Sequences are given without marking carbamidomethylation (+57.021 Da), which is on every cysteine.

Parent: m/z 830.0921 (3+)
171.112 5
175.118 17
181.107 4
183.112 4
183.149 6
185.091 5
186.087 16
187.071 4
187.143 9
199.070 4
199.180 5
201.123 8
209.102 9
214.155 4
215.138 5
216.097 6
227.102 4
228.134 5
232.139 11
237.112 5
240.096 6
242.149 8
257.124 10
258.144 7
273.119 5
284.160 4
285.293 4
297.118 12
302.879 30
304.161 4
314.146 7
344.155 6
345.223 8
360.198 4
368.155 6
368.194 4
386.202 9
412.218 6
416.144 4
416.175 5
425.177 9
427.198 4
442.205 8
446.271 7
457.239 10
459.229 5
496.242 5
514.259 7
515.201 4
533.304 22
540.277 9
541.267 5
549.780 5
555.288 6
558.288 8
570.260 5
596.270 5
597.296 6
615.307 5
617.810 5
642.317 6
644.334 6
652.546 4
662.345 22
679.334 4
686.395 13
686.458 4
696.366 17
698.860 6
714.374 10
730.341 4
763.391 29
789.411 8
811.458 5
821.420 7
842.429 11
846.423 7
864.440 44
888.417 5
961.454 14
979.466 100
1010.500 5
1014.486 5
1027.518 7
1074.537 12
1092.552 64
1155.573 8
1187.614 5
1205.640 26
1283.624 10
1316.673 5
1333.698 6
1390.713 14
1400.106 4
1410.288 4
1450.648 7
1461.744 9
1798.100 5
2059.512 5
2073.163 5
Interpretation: LGSQATGVQGQAGQLLDTTESTLGR (prob. 0.99)
PTMs: none; Chemical formula: C102H174N32O40; Precursor error: -0.8 ppm; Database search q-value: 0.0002; Protein's organism: Mus musculus
Fragment ions: 171.11 -> b2, 175.12 -> y1, 186.09 -> int. QG, 187.14 -> int. TL-CO, 214.16 -> int. QL-CO, 215.14 -> int. TL, 216.10 -> int. SQ, 228.13 -> int. VQ, 232.14 -> y2, 242.15 -> int. QL, 257.12 -> int. GQA, 258.14 -> b3, 273.12 -> int. GSQ, 314.15 -> int. QGQ, 344.16 -> int. GSQA, 345.22 -> y3, 368.19 -> b4-H2O, 386.20 -> b4, 446.27 -> y4, 457.24 -> b5, 533.30 -> y5, 540.28 -> b6-H2O, 558.29 -> b6, 597.30 -> b7-H2O, 615.31 -> b7, 644.33 -> y6-H2O, 662.35 -> y6, 696.37 -> b8-H2O, 714.37 -> b8, 763.39 -> y7, 842.43 -> b9, 846.42 -> y8-H2O, 864.44 -> y8, 961.45 -> y9-H2O, 979.47 -> y9, 1027.52 -> b11, 1074.54 -> y10-H2O, 1092.55 -> y10, 1155.57 -> b13, 1187.61 -> y11-H2O, 1205.64 -> y11, 1283.62 -> b14, 1316.67 -> y12-NH3, 1333.70 -> y12, 1390.71 -> y13, 1461.74 -> y14

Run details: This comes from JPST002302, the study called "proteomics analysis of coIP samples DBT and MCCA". The sample comes from Mus musculus. The sample: genotype: wild type; treatment: anti-MCCA antibody pull-down. Proteins were digested with trypsin. Setup: Q Exactive, HCD.